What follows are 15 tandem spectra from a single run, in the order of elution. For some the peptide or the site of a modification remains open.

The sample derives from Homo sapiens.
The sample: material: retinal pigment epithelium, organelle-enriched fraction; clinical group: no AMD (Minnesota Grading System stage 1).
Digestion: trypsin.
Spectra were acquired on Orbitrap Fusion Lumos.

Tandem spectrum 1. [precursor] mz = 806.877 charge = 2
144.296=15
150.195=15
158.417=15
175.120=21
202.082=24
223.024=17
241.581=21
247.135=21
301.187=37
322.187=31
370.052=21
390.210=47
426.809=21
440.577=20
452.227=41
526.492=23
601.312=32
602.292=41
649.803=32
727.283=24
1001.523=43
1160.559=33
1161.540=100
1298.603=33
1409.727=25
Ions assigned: y1 +R = 175.120, y4 +AGS = 390.210, y6 +PN[+0.9840] = 602.292, y11 = 1161.540, y12 +H = 1298.603, y12^2 = 649.803, b2 +SN = 202.082, b4 +IH = 452.227
Peptide: SNIHC[+57.0215]NTIAPN[+0.9840]AGSR (probable)
Modified residues: carbamidomethylation on C5 and deamidation on N11
Formula: C64H105N23O24S
Observed mass: 1611.739 Da
Residues the ladder does not order: S1-N2, C5-A9, P10-N11, A12-S14

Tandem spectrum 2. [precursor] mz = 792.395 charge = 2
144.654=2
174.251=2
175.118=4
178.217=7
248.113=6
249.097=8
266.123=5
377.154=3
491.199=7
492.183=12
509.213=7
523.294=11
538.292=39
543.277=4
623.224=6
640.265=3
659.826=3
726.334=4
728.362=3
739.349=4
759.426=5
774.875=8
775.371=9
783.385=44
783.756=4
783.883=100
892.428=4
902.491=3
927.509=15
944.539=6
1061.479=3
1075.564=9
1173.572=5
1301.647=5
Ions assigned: y1 +R = 175.118, y5 = 523.294, y9 = 944.539, y10 +M = 1075.564, y10^2 = 538.292, y12^2 +QD = 659.826, y13^2 +H = 728.362, b2 +QH = 266.123, b4 +QD = 509.213, b9 = 1061.479, y7-17 = 759.426, y9-17 = 927.509, y11-17 = 1173.572, y12-17 = 1301.647, b2-18 = 248.113, b2-17 = 249.097, b3-17 = 377.154, b4-18 = 491.199, b4-17 = 492.183, b5-17 = 623.224, parent-18^2 = 783.385, parent-17^2 = 783.883
Peptide: QHQDMPAPRPPGPR (probable)
Modified residues: none
Formula: C67H106N24O19S
Observed mass: 1582.775 Da
Residues the ladder does not order: Q3-D4, P6-R9, P10-P13

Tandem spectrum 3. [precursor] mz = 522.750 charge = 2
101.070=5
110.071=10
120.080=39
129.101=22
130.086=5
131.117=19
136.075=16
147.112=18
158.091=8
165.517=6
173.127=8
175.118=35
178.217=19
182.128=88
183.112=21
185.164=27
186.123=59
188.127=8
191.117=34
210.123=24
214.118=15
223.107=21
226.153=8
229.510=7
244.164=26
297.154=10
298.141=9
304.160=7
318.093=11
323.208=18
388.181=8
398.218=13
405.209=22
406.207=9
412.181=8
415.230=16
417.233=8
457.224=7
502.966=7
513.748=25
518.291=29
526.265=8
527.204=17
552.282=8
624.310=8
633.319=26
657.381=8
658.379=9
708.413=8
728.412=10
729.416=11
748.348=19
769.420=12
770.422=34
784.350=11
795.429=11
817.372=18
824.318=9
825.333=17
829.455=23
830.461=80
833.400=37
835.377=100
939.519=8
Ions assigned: y1 +R = 175.118, y2 +E = 304.160, y3 +T = 405.209, y4 +L = 518.291, y5 +D = 633.319, y6 +D = 748.348, y7 +S[-18.0106] = 817.372, b3 +QVS[-18.0106] = 297.154, b4 +D = 412.181, b5 +D = 527.204, y1-17 = 158.091, y3-17 = 388.181, b2-18 = 210.123, a1 = 101.070, parent-18^2 = 513.748
Peptide: QVS[-18.0106]DDLTER (unlikely); else QVSD[-18.0106]DLTER (unlikely)
The doubt is over which residue is modified.
Observed mass: 1043.485 Da

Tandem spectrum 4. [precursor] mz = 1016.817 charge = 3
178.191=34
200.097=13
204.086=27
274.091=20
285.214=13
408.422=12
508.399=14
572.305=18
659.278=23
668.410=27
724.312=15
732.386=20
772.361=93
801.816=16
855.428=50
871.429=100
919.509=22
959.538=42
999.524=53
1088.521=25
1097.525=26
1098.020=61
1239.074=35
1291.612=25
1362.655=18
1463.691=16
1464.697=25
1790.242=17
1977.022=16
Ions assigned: y6 = 732.386, y12 = 1291.612, y13 +A = 1362.655, y14 +T = 1463.691, y22^2 = 1097.525, b6 = 572.305, b9 +PGE = 855.428, b26^2 = 1239.074, y22-18^2 = 1088.521, y22^2 M+1 = 1098.020, y14 M+1 = 1464.697
Peptide: KGASDLPGEPPAEGAAHTASSAQADC[+57.0215]TARPK (possible)
Observed mass: 3047.429 Da

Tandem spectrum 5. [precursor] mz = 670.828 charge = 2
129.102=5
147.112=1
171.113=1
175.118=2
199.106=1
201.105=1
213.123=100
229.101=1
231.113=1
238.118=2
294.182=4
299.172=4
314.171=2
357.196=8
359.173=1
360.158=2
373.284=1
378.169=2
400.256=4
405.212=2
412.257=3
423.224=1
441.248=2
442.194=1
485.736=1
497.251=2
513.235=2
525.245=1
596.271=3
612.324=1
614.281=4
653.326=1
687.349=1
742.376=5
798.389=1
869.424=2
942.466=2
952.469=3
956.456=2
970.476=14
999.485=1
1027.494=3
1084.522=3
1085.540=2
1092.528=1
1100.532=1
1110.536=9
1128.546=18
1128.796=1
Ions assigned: y2 +PP = 213.123, y3 +T = 314.171, y10 = 1085.540, b6 = 612.324, b9 +N[+0.9840]TQ = 956.456, b10 +A = 1027.494, b11 +T = 1128.546, b3-18 = 238.118, b5-18 = 497.251, b11-18 = 1110.536, int(PM-28) = 201.105, int(PM) = 229.101, int(PMK) = 357.196, int(PN[+0.9840]TQ) = 442.194, int(PN[+0.9840]TQA) = 513.235, int(PN[+0.9840]TQAT) = 614.281
Peptide: GTPMKPN[+0.9840]TQATPP (possible); else GTPMKPNTQ[+0.9840]ATPP (unlikely)
The doubt is over which residue is modified.
Observed mass: 1339.641 Da

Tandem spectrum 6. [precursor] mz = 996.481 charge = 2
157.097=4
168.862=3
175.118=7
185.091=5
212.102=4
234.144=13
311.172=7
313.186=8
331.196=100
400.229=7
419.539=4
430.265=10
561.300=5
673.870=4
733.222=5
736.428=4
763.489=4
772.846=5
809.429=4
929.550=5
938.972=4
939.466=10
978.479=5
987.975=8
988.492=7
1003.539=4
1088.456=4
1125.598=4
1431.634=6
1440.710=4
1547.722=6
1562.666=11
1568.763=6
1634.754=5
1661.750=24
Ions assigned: y2 +SK = 234.144, y3 +P = 331.196, y4 +V = 430.265, y5 +M = 561.300, y9 = 1003.539, y14^2 = 809.429, y17^2 +GSD = 938.972, b7 = 733.222, b13 = 1431.634, b14 +M = 1562.666, b15 +V = 1661.750, y3-18 = 313.186, b14-18^2 = 772.846, parent-17^2 = 987.975, int(PS-28) = 157.097, int(PS) = 185.091, y17^2 M+1 = 939.466
Peptide: N[+0.9840]GSDDQDKKVETLMVPSK (probable)
Modified residues: deamidation on N1
Formula: C82H138N22O33S
Observed mass: 1990.947 Da
Residues the ladder does not order: G2-D4, D5-D7, V10-L13, S17-K18

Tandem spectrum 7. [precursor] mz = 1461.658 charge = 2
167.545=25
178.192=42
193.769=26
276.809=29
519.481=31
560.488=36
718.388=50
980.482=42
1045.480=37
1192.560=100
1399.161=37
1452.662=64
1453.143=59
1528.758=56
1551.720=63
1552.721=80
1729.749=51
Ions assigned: y6 = 718.388, y9 +PDD = 1045.480, y10 +F = 1192.560, y13 +PFD = 1551.720, b17 = 1729.749, parent-17^2 = 1452.662, y13 M+1 = 1552.721
Peptide: MGQAGSTISNSHAQPFDFPDDNQNSKK picked at isotope +1 (possible)
Observed mass: 2921.301 Da (M+1 peak)

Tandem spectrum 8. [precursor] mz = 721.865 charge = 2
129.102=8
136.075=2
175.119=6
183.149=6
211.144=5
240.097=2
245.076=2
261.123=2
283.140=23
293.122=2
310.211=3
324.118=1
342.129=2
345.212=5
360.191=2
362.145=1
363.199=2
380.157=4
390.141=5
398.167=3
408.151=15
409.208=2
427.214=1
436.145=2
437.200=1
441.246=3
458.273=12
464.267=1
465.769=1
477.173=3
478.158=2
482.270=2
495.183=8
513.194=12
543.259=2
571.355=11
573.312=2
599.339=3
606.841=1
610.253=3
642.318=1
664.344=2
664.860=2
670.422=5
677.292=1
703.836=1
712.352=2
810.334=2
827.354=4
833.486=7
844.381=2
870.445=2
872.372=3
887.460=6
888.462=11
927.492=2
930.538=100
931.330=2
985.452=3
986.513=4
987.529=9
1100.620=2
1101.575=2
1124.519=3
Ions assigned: y1 +R = 175.119, y4 +PSV = 458.273, y5 +L = 571.355, y6 +V = 670.422, y7 +Y = 833.486, y8 +P = 930.538, y8^2 = 465.769, y11^2 +N[-17.0265]GK = 606.841, y12^2 +D = 664.344, b5 = 513.194, b6 +P = 610.253, b8 +YV = 872.372, b9 +L = 985.452, y4-17 = 441.246, b5-18 = 495.183, a8 = 844.381, int(LP-28) = 183.149, int(LP) = 211.144, int(PY) = 261.123, int(N[-17.0265]GK) = 283.140, int(VLP) = 310.211, int(PYV) = 360.191, int(DN[-17.0265]GK) = 398.167, imm(Y) = 136.075
Peptide: DDN[-17.0265]GKPYVLPSVR (likely)
Observed mass: 1441.715 Da

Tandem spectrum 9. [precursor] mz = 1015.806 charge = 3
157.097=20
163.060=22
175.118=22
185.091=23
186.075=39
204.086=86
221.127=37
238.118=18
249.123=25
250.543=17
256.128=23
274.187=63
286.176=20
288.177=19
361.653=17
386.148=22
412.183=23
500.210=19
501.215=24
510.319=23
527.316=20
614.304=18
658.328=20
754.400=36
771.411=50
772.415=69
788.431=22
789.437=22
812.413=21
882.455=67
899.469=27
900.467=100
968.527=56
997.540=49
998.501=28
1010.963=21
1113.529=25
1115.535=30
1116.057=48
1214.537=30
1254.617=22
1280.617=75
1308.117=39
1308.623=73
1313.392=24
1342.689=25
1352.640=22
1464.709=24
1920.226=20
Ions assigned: y1 +R = 175.118, y2 +V = 274.187, y8 = 968.527, y19^2 = 1115.535, y22^2 +PC[+57.0215]Q = 1308.117, b2 +SP = 185.091, b3 +A = 256.128, b3-18 = 238.118, b5-18 = 412.183, a2 = 157.097, y22^2 M+1 = 1308.623
Peptide: SPASSPC[+57.0215]QPIYEC[+57.0215]ELASQAPEKQPDVR picked at isotope +1 (probable)
Modified residues: carbamidomethylation on C7 and carbamidomethylation on C13
Formula: C128H202N36O46S2
Observed mass: 3044.396 Da (M+1 peak)
Residues the ladder does not order: S1-P2, P6-Q8, P9-A19, P20-D25

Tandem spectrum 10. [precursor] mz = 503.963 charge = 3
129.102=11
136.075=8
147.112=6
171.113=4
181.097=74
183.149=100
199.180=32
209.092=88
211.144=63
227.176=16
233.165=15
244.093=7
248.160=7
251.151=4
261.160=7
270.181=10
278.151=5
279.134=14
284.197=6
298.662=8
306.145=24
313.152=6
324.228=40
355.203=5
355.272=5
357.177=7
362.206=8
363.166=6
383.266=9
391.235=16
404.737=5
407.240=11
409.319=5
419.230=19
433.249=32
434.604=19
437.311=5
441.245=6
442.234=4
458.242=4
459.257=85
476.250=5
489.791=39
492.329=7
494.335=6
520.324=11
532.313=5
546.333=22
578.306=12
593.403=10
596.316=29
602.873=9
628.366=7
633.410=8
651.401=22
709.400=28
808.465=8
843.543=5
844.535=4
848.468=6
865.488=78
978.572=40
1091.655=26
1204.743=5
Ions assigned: y1 +K = 147.112, y2 +T = 248.160, y3 +N = 362.206, y4 +P = 459.257, y5 +H = 596.316, y5^2 = 298.662, y6 +L = 709.400, y6^2 = 355.203, y7 +V = 808.465, y7^2 = 404.737, y8 +G = 865.488, y8^2 = 433.249, y9 +L = 978.572, y9^2 = 489.791, y10 +L = 1091.655, y10^2 = 546.333, y11 +L = 1204.743, y11^2 = 602.873, y12^2 +P = 651.401, y12^3 = 434.604, b2 +[-18.0106]-EP = 209.092, b3 +P = 306.145, b4 +L = 419.230, b5 +L = 532.313, y1-18 = 129.102, y4-18 = 441.245, y4-17 = 442.234, y5-18 = 578.306, y8-17 = 848.468, a2 = 181.097, a3 = 278.151, a4 = 391.235, int(LG) = 171.113, int(PL-28) = 183.149, int(LL-28) = 199.180, int(PL) = 211.144, int(LL) = 227.176, int(LH) = 251.151, int(LGV) = 270.181, int(LLG) = 284.197, int(PNT) = 313.152, int(PLL) = 324.228, int(LLGV) = 383.266, int(GVLH) = 407.240, int(PLLL) = 437.311, int(PLLLG) = 494.335, int(PLLLGV) = 593.403
Peptide: [-18.0106]-EPPLLLGVLHPNTK (likely)
Observed mass: 1508.867 Da

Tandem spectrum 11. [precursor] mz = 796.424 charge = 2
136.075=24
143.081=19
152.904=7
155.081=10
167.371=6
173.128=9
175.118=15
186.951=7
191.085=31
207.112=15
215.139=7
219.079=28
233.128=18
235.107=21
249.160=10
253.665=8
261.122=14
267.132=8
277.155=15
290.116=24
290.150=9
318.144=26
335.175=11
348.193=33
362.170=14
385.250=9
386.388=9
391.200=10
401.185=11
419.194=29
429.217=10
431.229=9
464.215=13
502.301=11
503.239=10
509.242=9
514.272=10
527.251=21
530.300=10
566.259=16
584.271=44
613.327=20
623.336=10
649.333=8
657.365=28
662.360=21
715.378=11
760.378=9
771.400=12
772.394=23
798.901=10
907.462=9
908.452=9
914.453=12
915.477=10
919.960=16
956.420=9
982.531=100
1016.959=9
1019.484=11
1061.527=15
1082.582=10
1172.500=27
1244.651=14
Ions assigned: y1 +R = 175.118, y3 +PI = 385.250, y6 +GSQ = 657.365, y7 +N[+0.9840] = 772.394, y9 +PL = 982.531, y11 +YV = 1244.651, b2 +AY = 235.107, b3 +L = 348.193, b10-18 = 1061.527, a2 = 207.112, imm(Y) = 136.075
Peptide: AYLYVPLN[+0.9840]GSQPIR (confident)
Modified residues: deamidation on N8
Formula: C74H114N18O21
Observed mass: 1590.833 Da
Residues the ladder does not order: A1-Y2, Y4-V5, P6-L7, G9-Q11, P12-I13

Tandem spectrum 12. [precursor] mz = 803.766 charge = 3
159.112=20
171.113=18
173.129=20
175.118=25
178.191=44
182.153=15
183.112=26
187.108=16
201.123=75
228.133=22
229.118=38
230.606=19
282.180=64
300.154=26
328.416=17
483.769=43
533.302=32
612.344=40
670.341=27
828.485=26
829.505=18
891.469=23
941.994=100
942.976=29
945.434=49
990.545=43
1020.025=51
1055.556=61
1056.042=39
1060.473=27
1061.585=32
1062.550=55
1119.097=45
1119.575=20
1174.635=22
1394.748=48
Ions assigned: y5 = 612.344, y8 +H[+57.0215]AI = 990.545, y9 +A = 1061.585, y12 +GYL = 1394.748, y16^2 = 891.469, y17^2 +T = 941.994, y19^2 +GV = 1020.025, y20^2 +A = 1055.556, b2 +IS = 201.123, b2-18 = 183.112, b3-18 = 282.180, a2 = 173.129, int(SV-28) = 159.112, int(VA) = 171.113, int(SV) = 187.108, int(QV) = 228.133
Peptide: ISVAGVTSSNVGYLAH[+57.0215]AIHQVTK (unlikely)
Observed mass: 2408.276 Da

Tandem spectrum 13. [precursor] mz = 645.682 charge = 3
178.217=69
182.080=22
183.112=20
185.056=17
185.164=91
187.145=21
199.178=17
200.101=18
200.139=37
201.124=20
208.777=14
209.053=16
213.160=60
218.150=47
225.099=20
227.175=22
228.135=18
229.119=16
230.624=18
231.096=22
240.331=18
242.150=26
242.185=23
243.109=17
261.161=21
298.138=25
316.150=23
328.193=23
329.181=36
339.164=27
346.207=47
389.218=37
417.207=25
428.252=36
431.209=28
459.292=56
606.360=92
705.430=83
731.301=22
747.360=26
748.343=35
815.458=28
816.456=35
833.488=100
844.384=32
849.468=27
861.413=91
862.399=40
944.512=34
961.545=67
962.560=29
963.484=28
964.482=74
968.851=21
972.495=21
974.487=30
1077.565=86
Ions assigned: y2 +AK = 218.150, y3 +Q = 346.207, y4 +L = 459.292, y5 +F = 606.360, y6 +V = 705.430, y7 +Q = 833.488, y8 +Q = 961.545, b2 +IK = 242.185, b6 = 747.360, b7 +N = 861.413, b7^2 = 431.209, b8 +L = 974.487, y2-18 = 200.139, y2-17 = 201.124, y3-17 = 329.181, y7-17 = 816.456, y8-17 = 944.512, b7-17 = 844.384, int(QA) = 200.101, int(NL) = 228.135, int(LQ) = 242.150, int(QN) = 243.109, int(FL) = 261.161, int(FLQ) = 389.218
Peptide: IKN[+0.9840]DFQNLQQVFLQAK (likely); else IKNDFQ[+0.9840]NLQQVFLQAK (unlikely); else IKNDFQN[+0.9840]LQQVFLQAK (unlikely)
The doubt is over which residue is modified.
Observed mass: 1934.024 Da

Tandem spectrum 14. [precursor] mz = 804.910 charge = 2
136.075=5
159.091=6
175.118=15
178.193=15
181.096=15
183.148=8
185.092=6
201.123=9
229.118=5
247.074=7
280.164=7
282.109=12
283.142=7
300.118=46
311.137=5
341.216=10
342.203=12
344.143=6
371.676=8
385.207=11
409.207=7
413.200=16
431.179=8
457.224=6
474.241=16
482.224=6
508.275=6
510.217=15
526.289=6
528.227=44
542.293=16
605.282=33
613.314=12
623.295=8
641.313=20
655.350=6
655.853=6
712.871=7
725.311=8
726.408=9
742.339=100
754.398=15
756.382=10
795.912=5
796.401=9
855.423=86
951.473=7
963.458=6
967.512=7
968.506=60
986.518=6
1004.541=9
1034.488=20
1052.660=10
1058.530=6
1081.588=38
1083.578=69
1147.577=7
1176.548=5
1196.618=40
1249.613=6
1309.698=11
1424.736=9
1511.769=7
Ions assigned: y1 +R = 175.118, y4 +NNA = 474.241, y5 +M = 605.282, y6 +H = 742.339, y7 +L = 855.423, y8 +L = 968.506, y9 +L = 1081.588, y10 +D = 1196.618, y11 +L = 1309.698, y11^2 = 655.350, y12 +D = 1424.736, y12^2 = 712.871, y13 +S = 1511.769, y13^2 = 756.382, b2 +PS = 185.092, b3 +D = 300.118, b4 +L = 413.200, b5 +D = 528.227, b6 +L = 641.313, b7 +L = 754.398, b9 +LH = 1004.541, b11 +MN = 1249.613, y6-17 = 725.311, y8-17 = 951.473, b3-18 = 282.109, b5-18 = 510.217, b6-18 = 623.295, b9-18 = 986.518, a4 = 385.207, a6 = 613.314, parent-18^2 = 795.912, parent-17^2 = 796.401, int(DL-28) = 201.123, int(DL) = 229.118, int(LDL) = 342.203, int(DLD) = 344.143, int(SDLD) = 431.179, y11^2 M+1 = 655.853
Peptide: PSDLDLLLHMNNAR (confident)
Modified residues: none
Formula: C68H113N21O22S
Observed mass: 1607.805 Da
Termini: one end was not made by the enzyme
Residues the ladder does not order: N12-A13

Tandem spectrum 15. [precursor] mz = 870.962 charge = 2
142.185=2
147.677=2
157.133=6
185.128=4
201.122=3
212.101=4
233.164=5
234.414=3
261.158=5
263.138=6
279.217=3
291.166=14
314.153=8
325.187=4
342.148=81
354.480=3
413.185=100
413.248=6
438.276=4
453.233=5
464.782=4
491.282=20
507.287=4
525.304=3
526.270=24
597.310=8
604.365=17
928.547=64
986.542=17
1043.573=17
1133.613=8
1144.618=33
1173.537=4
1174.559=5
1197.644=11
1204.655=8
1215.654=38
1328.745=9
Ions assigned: y3 +SGK = 291.166, y5 +SL = 491.282, y6 +L = 604.365, y9 +PNI = 928.547, y10 +D = 1043.573, y11 +T = 1144.618, y12 +A = 1215.654, y13 +L = 1328.745, b3 +C[+39.9949]VV = 342.148, b4 +A = 413.185, b5 +L = 526.270, b6 +A = 597.310, y12-18 = 1197.644, a3 = 314.153, int(AL-28) = 157.133, int(AL) = 185.128, int(LS) = 201.122, int(PN) = 212.101, int(PNI) = 325.187, int(PNILS) = 525.304
Peptide: C[+39.9949]VVALATDPNILSLSGK (likely)
Observed mass: 1739.909 Da